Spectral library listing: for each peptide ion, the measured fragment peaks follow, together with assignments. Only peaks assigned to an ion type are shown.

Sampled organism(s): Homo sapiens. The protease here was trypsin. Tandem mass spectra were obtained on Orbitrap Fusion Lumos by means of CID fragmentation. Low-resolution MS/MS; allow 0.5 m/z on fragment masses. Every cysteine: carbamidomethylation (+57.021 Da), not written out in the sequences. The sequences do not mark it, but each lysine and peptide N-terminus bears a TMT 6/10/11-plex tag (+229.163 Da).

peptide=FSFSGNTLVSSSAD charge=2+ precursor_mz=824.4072
```
1356.7 , 11 = b11
1271.6 , 10 = y13
1269.7 , 15 = b10
1184.6 , 4 = y12
1182.7 , 100 = b9
1083.6 , 35 = b8
1037.5 , 8 = y11
970.6 , 9 = b7
869.5 , 4 = b6
698.5 , 5 = b4
678.6 , 12 = y7
611.4 , 12 = b3
565.3 , 17 = y6
466.2 , 35 = y5
464.3 , 3 = b2
448.2 , 3 = y5-H2O
379.2 , 4 = y4
```
Match probability: 99%

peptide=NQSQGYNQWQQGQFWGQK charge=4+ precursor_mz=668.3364
```
1149.6 , 9 = b8
1056.5 , 6 = y15 2+
1021.6 , 8 = b7
962.4 , 18 = b14 2+
908.5 , 10 = b6 13C
907.5 , 16 = b6
894.6 , 7 = y5
889.2 , 23 = b13 2+
882.8 , 17 = y12 2+
825.6 , 20 = y11 2+
796.8 , 19 = b11 2+
761.7 , 34 = y10 2+
748.4 , 8 = y4 13C
747.5 , 26 = y4
745.4 , 5 = b5 13C
744.4 , 15 = b5
723.3 , 21 = b10-H2O 2+
687.4 , 18 = b4
604.5 , 18 = y8 2+
575.5 , 52 = b8 2+
562.4 , 33 = y3 13C
561.4 , 100 = y3
559.4 , 6 = b3
544.4 , 7 = y3-NH3
540.5 , 17 = y7 2+
505.4 , 10 = y2 13C
504.4 , 32 = y2
472.3 , 6 = b2
448.0 , 22 = y5 2+
377.3 , 5 = y1 13C
376.3 , 67 = y1
374.2 , 17 = y4 2+
```
Match probability: 99%

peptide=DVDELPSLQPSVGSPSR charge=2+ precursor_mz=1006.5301
```
1568.8 , 6 = y15
1453.9 , 36 = y14
1436.9 , 15 = y14-NH3
1435.8 , 5 = y14-H2O
1324.8 , 21 = y13
1305.7 , 12 = b10-H2O
1226.7 , 31 = b9
1211.7 , 100 = y12
1194.7 , 10 = y12-NH3
1193.8 , 5 = y12-H2O
1114.7 , 7 = y11
1099.7 , 13 = b8 13C
1098.7 , 16 = b8
1027.7 , 4 = y10
985.6 , 9 = b7
914.6 , 16 = y9
897.6 , 6 = y9-NH3
802.5 , 58 = b5 13C
801.5 , 94 = b5
787.5 , 41 = y8 13C
786.5 , 75 = y8
783.4 , 17 = b5-H2O
773.5 , 18 = a5
769.5 , 4 = y8-NH3
688.4 , 79 = b4
660.4 , 11 = a4
560.3 , 37 = b3 13C
559.3 , 87 = b3
503.3 , 9 = y5
444.3 , 7 = b2
416.3 , 7 = a2
345.2 , 19 = b1
```
Match probability: 99%